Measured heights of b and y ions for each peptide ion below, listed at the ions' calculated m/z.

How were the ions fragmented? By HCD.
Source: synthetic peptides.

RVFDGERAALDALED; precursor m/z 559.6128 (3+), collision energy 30
134.045  175 y1; 263.087  66 y2; 376.171  7 y3; 487.251  11 y9(2+); 501.759  27 b9(2+); 518.272  84 b4
558.301  22 b10(2+); 615.815  574 b11(2+); 651.333  999 b12(2+); 707.875  788 b13(2+); 772.397  209 b14(2+); 973.495  16 y9

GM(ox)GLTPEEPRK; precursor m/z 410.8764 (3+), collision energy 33
147.113  24 y1; 152.111  13 y2(2+); 200.637  100 y3(2+); 205.064  129 b2; 262.086  62 b3; 265.158  12 y4(2+)
303.214  19 y2; 329.680  12 y5(2+); 375.170  10 b4; 378.206  999 y6(2+); 400.267  699 y3; 428.730  286 y7(2+)
476.217  16 b5; 485.272  7 y8(2+); 513.783  33 y9(2+); 529.309  237 y4; 573.270  3 b6; 658.352  236 y5
755.405  479 y6; 856.452  65 y7

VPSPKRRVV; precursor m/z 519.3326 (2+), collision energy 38
197.128  60 b2; 284.160  37 b3; 377.756  52 y6(2+); 411.259  71 b7(2+); 460.793  57 b8(2+); 469.798  999 y8(2+)
841.537  74 y7; 938.589  72 y8

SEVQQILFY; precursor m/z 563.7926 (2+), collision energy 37
182.081  999 y1; 217.082  209 b2; 316.150  149 b3; 329.150  231 y2; 444.209  88 b4; 572.267  178 b5
683.376  96 y5; 685.352  174 b6

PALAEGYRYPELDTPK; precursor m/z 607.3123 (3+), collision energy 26
147.113  126 y1; 169.097  613 b2; 244.166  209 y2; 282.181  199 b3; 345.213  145 y3; 353.218  68 b4
482.261  51 b5; 641.327  67 y10(2+); 669.838  267 y11(2+); 680.848  65 b12(2+); 702.346  62 b7; 734.359  346 y12(2+)
769.878  674 y13(2+); 788.886  83 b14(2+); 826.420  999 y14(2+); 861.938  582 y15(2+)

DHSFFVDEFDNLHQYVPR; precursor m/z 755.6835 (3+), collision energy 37
175.119  107 y1; 253.093  999 b2; 272.172  358 y2; 340.125  235 b3; 371.240  114 y3; 400.214  93 y6(2+)
456.756  8 y7(2+); 487.194  57 b4; 513.778  17 y8(2+); 534.303  251 y4; 571.291  22 y9(2+); 634.262  82 b5
644.825  25 y10(2+); 662.362  379 y5; 709.347  11 y11(2+); 733.330  53 b6; 766.860  18 y12(2+); 799.421  391 y6
816.394  14 y13(2+); 848.357  40 b7; 889.928  13 y14(2+); 912.505  76 y7; 977.400  33 b8; 1026.548  130 y8
1141.575  103 y9; 1239.495  14 b10; 1288.643  64 y10; 1353.538  14 b11; 1417.686  36 y11; 1466.622  7 b12
1532.713  84 y12; 1631.781  26 y13

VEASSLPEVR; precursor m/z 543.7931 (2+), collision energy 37
175.119  130 y1; 229.118  631 b2; 274.187  302 y2; 300.155  79 b3; 307.187  6 y5(2+); 387.187  8 b4
403.230  17 y3; 500.283  586 y4; 613.367  124 y5; 700.399  264 y6; 787.431  425 y7; 858.468  999 y8
987.511  162 y9

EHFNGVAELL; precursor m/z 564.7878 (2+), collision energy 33
132.102  431 y1; 245.186  393 y2; 267.109  214 b2; 342.659  45 b6(2+); 378.177  32 b7(2+); 414.177  153 b3
528.220  79 b4; 585.242  208 b5; 684.310  625 b6; 755.347  615 b7; 884.390  999 b8; 997.474  123 b9